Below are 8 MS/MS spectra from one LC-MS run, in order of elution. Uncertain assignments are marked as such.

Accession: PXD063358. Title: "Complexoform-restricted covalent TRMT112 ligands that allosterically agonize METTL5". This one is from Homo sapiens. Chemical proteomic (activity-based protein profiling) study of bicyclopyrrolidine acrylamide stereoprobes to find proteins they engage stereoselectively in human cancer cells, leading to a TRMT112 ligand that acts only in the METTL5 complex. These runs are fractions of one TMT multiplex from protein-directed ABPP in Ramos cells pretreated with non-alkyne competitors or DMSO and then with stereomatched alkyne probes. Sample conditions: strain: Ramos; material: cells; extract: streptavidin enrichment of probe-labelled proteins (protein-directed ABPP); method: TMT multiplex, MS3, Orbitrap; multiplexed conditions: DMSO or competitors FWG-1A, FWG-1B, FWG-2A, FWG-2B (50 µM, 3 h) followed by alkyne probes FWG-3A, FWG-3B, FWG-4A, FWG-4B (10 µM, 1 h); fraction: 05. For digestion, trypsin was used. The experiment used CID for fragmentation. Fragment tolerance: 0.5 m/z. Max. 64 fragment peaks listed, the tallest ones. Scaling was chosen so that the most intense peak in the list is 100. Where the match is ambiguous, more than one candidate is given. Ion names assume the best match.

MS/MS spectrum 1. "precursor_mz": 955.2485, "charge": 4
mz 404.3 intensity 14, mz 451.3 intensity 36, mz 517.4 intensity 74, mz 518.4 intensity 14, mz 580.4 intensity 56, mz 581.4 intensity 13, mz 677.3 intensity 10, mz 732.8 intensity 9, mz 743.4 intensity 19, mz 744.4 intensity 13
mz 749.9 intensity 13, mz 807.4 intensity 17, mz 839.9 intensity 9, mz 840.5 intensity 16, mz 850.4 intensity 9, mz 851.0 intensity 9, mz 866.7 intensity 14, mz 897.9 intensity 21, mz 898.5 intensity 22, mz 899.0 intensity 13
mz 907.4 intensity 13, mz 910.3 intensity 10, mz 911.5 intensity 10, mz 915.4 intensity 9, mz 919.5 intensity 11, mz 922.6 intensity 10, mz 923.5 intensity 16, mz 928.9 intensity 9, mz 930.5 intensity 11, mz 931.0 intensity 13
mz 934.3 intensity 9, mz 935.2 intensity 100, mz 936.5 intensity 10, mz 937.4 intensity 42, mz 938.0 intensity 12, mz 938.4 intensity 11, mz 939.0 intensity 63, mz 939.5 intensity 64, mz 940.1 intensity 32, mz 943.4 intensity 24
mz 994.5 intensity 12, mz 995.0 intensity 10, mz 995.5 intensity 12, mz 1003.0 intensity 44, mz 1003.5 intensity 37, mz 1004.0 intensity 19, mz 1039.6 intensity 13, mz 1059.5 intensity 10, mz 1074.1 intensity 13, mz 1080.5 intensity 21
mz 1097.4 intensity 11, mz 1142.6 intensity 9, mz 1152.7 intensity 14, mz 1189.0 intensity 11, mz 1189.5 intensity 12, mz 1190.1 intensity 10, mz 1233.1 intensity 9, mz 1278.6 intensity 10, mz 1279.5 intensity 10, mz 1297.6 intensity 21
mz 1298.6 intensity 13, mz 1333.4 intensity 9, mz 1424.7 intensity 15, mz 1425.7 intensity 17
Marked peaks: 451.3 (y1), 580.4 (y2), 936.5 (y5), 732.8 (y10 2+), 939.0 (y14 2+), 1003.0 (y15 2+), 1059.5 (y16 2+), 1189.0 (y19 2+), 1233.1 (y20 2+), 1333.4 (y22 2+), 404.3 (b1), 517.4 (b2), 840.5 (b5), 1039.6 (b7), 1152.7 (b8), 919.5 (y5-NH3), 897.9 (b15-H2O 2+), 518.4 (b2 iso1), 581.4 (y2 iso1)
Assignment: (+304.21)-VLPPEAQLNSSGDSIQPSEVNQNTAENIEK(+304.21) at M+1
Certainty: 0.95
Share of listed intensity explained: 36%

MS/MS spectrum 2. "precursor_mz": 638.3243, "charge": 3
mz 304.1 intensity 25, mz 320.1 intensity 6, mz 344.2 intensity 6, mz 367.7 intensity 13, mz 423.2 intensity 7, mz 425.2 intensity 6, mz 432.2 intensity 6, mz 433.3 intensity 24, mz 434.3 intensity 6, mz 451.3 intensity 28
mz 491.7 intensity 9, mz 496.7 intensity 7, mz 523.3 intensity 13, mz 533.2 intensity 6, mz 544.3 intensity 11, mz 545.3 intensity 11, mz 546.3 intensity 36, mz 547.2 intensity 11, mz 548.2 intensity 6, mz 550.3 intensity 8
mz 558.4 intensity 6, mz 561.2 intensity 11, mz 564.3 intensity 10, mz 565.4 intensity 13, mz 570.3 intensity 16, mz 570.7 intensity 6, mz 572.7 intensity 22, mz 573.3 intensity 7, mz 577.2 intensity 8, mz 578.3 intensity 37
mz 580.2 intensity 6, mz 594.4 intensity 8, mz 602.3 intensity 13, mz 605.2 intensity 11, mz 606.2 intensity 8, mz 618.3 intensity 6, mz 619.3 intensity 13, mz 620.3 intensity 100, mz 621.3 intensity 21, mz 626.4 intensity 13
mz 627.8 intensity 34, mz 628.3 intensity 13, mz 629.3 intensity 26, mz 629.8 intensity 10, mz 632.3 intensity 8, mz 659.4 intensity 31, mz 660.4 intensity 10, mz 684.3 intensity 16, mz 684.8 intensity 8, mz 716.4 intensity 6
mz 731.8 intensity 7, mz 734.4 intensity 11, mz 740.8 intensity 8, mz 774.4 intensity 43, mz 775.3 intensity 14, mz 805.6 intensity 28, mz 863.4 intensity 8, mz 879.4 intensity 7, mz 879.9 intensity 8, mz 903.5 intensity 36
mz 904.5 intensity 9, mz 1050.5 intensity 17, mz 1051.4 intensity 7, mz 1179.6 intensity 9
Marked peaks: 304.1 (y2), 433.3 (y3), 546.3 (y4), 659.4 (y5), 774.4 (y6), 903.5 (y7), 1050.5 (y8), 1179.6 (y9), 734.4 (b3), 367.7 (b3 2+), 863.4 (b4), 432.2 (b4 2+), 570.3 (b6 2+), 627.8 (b7 2+), 684.3 (b8 2+), 805.6 (b10 2+), 602.3 (b2-NH3), 716.4 (b3-H2O), 740.8 (y11 2+ or b9 2+), 434.3 (y3 iso1), 547.2 (y4 iso1), 660.4 (y5 iso1), 775.3 (y6 iso1), 904.5 (y7 iso1), 1051.4 (y8 iso1)
Assignment: K(+304.21)WDEFEDILEER
Certainty: 0.70
Not ruled out: (+304.21)-KWDEFEDILEER, 0.30

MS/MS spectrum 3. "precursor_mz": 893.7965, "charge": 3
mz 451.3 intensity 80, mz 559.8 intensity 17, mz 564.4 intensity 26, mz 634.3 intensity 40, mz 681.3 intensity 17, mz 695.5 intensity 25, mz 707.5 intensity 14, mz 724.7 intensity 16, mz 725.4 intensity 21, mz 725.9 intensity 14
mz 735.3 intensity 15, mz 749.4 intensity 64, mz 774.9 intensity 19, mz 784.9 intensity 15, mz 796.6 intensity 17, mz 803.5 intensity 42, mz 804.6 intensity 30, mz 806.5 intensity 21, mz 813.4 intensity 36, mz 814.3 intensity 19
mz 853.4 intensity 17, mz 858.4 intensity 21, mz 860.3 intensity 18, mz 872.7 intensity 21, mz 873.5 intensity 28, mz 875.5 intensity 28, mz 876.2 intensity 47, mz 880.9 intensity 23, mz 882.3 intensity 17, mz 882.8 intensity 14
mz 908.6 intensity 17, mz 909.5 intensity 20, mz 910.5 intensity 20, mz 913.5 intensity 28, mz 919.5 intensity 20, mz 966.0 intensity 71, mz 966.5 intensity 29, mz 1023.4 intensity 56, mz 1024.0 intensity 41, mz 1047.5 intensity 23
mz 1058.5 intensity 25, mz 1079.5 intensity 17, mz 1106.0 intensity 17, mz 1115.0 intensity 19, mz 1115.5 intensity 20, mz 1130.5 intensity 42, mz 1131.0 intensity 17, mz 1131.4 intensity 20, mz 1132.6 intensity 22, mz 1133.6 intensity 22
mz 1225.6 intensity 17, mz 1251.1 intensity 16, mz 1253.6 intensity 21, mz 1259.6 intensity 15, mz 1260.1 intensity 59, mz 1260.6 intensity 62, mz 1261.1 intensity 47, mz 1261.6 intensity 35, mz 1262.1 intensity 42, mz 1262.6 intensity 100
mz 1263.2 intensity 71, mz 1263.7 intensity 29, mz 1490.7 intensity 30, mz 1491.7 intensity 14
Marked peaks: no assignments
Assignment: unassigned

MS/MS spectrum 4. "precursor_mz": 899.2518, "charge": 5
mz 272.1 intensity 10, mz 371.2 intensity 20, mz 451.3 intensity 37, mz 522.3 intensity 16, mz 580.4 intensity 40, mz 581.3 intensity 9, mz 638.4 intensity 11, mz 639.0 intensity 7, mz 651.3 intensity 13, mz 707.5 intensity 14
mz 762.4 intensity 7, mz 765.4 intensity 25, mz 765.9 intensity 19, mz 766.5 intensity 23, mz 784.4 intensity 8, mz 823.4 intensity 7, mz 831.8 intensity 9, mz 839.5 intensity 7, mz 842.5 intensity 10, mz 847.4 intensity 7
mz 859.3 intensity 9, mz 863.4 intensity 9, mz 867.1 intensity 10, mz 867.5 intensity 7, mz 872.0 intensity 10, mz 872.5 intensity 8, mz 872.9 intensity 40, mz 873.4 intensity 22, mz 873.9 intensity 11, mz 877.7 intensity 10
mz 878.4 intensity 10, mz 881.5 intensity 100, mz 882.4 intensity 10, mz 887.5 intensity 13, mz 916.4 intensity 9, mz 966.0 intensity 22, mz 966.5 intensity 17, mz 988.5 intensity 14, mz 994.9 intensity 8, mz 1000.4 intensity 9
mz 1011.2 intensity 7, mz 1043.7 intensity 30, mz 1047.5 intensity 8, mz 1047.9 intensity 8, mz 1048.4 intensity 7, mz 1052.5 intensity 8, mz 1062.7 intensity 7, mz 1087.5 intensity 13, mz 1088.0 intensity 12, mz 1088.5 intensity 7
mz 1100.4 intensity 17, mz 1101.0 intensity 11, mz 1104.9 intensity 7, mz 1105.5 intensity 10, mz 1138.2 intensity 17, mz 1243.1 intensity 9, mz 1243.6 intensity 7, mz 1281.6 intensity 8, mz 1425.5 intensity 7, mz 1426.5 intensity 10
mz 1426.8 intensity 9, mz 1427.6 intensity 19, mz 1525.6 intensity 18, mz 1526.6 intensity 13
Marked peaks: 451.3 (y1), 580.4 (y2), 651.3 (y3), 765.4 (y4), 765.9 (b8 2+), 823.4 (b9 2+), 872.9 (b10 2+), 916.4 (b11 2+), 966.0 (b12 2+), 1047.5 (b13 2+), 1105.5 (b14 2+), 1243.1 (b16 2+), 847.4 (y5-NH3), 581.3 (y2 iso1)
Assignment: (+304.21)-YTEEGK(+304.21)DVDVSVYDFEEEQQEGLLSEVNAEK(+304.21) at M+1
Certainty: 0.70
Not ruled out: (+304.21)-YTEEGK(+304.21)DVDVSVYDFEEEQQEGLLSEVN(+0.98)AEK(+304.21), 0.05; (+304.21)-YTEEGK(+304.21)DVDVSVYDFEEEQQ(+0.98)EGLLSEVNAEK(+304.21), 0.05; (+304.21)-YTEEGK(+304.21)DVDVSVYDFEEEQ(+0.98)QEGLLSEVNAEK(+304.21), 0.05

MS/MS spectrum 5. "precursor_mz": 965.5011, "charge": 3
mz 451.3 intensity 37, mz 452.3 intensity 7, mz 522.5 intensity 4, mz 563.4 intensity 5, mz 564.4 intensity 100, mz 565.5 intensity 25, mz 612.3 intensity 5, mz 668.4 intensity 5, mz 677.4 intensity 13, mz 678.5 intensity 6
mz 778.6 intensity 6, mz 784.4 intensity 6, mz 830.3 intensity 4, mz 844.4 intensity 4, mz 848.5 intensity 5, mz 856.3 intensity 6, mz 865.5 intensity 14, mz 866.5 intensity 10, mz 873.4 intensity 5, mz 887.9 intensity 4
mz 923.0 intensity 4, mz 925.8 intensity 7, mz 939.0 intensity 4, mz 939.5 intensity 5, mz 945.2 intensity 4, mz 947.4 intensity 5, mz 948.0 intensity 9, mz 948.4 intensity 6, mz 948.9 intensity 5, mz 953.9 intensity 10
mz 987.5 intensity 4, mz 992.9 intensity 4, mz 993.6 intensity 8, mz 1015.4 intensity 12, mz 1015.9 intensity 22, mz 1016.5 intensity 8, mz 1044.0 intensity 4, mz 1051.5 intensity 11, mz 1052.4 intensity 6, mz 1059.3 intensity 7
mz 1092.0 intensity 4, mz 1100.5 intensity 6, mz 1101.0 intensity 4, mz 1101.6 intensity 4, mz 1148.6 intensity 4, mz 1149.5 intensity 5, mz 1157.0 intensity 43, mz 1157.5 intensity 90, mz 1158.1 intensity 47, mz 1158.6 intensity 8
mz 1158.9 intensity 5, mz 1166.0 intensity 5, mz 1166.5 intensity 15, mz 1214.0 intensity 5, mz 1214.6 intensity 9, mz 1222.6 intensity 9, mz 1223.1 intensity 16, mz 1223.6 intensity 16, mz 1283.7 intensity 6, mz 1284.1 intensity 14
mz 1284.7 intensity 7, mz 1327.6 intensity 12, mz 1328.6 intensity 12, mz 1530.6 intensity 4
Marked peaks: 451.3 (y1), 564.4 (y2), 677.4 (y3), 778.6 (y4), 865.5 (y5), 784.4 (y13 2+), 1284.1 (y22 2+), 612.3 (b7), 1051.5 (b11), 1214.6 (b12), 1327.6 (b13), 1015.9 (b21 2+), 1166.5 (b24 2+), 1223.1 (b25 2+), 1100.5 (b23-H2O 2+), 1157.5 (b24-H2O 2+), 452.3 (y1 iso1), 565.5 (y2 iso1), 678.5 (y3 iso1), 866.5 (y5 iso1), 1052.4 (b11 iso1)
Assignment: DGGVPADPDNIYLTTGASDGISTILK(+304.21)
Certainty: 0.90
Precursor mass error: -2.3 ppm
Share of listed intensity explained: 56%

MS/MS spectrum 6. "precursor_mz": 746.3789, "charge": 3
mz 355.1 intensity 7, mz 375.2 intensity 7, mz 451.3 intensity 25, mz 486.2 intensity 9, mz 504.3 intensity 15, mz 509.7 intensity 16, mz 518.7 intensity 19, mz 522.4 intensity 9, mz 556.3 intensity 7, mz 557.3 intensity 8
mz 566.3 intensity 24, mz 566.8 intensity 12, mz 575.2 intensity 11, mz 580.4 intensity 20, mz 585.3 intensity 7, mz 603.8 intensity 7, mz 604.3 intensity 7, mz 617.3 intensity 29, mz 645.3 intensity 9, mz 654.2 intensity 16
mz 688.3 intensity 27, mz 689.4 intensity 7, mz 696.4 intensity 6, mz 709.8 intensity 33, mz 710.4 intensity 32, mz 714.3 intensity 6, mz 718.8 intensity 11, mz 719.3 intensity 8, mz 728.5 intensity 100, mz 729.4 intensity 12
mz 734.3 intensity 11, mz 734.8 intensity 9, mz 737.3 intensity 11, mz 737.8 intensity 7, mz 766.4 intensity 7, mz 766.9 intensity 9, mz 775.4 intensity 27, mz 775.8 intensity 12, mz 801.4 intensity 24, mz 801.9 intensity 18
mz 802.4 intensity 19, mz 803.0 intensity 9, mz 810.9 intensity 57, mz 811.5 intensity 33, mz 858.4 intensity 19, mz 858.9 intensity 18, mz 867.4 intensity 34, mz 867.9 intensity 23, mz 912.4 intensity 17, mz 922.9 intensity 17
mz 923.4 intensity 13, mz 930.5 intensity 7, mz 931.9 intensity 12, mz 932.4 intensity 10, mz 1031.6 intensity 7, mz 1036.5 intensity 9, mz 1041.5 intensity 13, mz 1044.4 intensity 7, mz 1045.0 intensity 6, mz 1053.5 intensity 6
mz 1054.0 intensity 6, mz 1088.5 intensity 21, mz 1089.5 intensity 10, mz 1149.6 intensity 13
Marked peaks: 375.2 (y3), 504.3 (y4), 617.3 (y5), 688.3 (y6), 801.4 (y7), 930.5 (y8), 1031.6 (y9), 1088.5 (y10), 1036.5 (b6), 1149.6 (b7), 603.8 (b8 2+), 718.8 (b10 2+), 775.4 (b11 2+), 810.9 (b12 2+), 867.4 (b13 2+), 931.9 (b14 2+), 1053.5 (b16 2+), 486.2 (y4-H2O), 912.4 (y8-H2O), 645.3 (b9-H2O 2+), 709.8 (b10-H2O 2+), 801.9 (b12-H2O 2+), 1044.4 (b16-H2O 2+), 1089.5 (y10 iso1)
Assignment: (+304.21)-WNTDNTLGTEIAIEDQI
Certainty: 0.90
Precursor mass error: -1.6 ppm
Share of listed intensity explained: 41%
Peptide ends: one end was not made by the enzyme

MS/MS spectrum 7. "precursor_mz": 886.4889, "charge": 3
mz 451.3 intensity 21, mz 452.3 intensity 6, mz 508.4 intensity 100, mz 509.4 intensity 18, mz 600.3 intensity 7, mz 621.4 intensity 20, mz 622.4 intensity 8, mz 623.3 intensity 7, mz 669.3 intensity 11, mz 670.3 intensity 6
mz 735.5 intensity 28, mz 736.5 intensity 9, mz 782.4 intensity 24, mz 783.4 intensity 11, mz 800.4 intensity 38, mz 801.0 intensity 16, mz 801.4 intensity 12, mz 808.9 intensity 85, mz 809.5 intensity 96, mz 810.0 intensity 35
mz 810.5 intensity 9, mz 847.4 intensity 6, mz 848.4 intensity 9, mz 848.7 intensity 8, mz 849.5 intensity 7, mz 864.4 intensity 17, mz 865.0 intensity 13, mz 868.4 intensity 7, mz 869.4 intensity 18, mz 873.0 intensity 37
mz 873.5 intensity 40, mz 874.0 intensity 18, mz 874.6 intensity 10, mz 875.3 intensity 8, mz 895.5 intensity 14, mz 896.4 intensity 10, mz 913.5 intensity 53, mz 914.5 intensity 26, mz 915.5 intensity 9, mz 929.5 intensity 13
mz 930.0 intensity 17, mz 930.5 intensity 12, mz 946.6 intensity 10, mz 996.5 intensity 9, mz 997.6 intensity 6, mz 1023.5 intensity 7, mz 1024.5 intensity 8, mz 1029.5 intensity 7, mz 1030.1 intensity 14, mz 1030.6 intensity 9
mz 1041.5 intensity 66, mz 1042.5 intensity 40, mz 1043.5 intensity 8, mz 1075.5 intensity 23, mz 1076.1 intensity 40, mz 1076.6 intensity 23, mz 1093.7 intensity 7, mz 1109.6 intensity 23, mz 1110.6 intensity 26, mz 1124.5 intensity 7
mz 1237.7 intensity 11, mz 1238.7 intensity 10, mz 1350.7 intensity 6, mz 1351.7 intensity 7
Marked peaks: 451.3 (y1), 508.4 (y2), 621.4 (y3), 735.5 (y4), 848.7 (y5), 809.5 (y12 2+), 873.5 (y13 2+), 930.0 (y14 2+), 1030.1 (y16 2+), 600.3 (b5), 800.4 (b7), 913.5 (b8), 1041.5 (b9), 1076.1 (b19 2+), 669.3 (b6-H2O), 782.4 (b7-H2O), 895.5 (b8-H2O), 1023.5 (b9-H2O), 1024.5 (b9-NH3), 452.3 (y1 iso1), 509.4 (y2 iso1), 622.4 (y3 iso1), 736.5 (y4 iso1), 783.4 (b7-H2O iso1), 896.4 (b8-H2O iso1), 914.5 (b8 iso1), 1042.5 (b9 iso1)
Assignment: EVEEISLLQPQVEESVLNLGK(+304.21)
Certainty: 0.90
Precursor mass error: -1.8 ppm
Share of listed intensity explained: 58%

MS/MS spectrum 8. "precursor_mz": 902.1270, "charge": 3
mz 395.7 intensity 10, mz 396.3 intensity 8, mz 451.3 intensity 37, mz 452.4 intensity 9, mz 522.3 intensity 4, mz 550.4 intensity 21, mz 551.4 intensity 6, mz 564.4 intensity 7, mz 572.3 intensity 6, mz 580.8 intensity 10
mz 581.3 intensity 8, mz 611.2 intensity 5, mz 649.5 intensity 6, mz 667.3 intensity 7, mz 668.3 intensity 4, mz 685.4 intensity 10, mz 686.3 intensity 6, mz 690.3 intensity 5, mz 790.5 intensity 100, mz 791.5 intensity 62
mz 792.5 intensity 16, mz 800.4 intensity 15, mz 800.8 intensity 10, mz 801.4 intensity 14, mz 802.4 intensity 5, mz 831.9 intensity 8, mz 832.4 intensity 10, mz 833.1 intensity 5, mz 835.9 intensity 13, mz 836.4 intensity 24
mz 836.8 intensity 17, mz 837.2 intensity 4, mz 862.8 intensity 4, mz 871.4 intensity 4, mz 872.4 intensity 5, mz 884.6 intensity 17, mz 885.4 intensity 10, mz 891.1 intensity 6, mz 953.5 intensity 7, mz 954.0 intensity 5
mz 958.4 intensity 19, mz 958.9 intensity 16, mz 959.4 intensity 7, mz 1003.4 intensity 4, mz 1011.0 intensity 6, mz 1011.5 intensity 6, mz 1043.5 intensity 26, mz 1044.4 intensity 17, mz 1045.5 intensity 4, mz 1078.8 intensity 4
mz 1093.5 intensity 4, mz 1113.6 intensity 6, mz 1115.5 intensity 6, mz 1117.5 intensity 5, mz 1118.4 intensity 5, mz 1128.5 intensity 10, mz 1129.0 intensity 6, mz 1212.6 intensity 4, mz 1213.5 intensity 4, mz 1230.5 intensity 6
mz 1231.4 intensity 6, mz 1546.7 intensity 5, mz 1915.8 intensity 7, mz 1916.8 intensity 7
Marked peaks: 451.3 (y1), 564.4 (y2), 790.5 (y4), 395.7 (y4 2+), 953.5 (y13 2+), 1011.0 (y14 2+), 572.3 (b7), 685.4 (b8), 800.8 (b15 2+), 836.4 (b16 2+), 958.4 (b18 2+), 667.3 (b8-H2O), 452.4 (y1 iso1), 668.3 (b8-H2O iso1), 686.3 (b8 iso1), 791.5 (y4 iso1)
Assignment: TAAASAVLDPEEEWEAMLPELK(+304.21)
Certainty: 0.90
Precursor mass error: -1.7 ppm
Share of listed intensity explained: 45%